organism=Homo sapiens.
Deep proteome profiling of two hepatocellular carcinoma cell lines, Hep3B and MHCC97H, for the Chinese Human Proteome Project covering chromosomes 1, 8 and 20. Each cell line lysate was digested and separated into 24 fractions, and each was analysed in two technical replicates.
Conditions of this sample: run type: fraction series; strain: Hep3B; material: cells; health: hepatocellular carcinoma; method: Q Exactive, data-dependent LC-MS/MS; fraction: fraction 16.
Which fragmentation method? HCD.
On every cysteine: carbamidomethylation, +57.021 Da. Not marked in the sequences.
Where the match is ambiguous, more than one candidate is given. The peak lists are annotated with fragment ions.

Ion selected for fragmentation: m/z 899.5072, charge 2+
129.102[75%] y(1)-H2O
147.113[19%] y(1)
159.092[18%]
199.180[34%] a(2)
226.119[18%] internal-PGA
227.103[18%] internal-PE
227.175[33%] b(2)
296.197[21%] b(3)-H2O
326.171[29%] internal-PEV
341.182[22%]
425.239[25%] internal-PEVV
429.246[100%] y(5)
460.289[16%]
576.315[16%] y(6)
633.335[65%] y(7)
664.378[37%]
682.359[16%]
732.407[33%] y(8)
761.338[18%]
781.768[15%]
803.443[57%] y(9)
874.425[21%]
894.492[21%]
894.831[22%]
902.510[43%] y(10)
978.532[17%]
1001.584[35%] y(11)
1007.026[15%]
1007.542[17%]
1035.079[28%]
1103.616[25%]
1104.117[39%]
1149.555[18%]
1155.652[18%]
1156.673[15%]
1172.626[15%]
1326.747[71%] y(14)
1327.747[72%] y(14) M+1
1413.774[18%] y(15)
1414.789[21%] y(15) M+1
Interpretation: LLSASPEVVVAVGFPGAGK - 99%
Theoretical neutral mass: 1797.0036 Da | Precursor mass error: -2.1 ppm | Matched intensity: 66% | Backbone bonds with an ion: 11 of 18 | Protein match: Bifunctional polynucleotide phosphatase/kinase (PNKP, Q96T60) | Position in protein: 360-378 | Species: Homo sapiens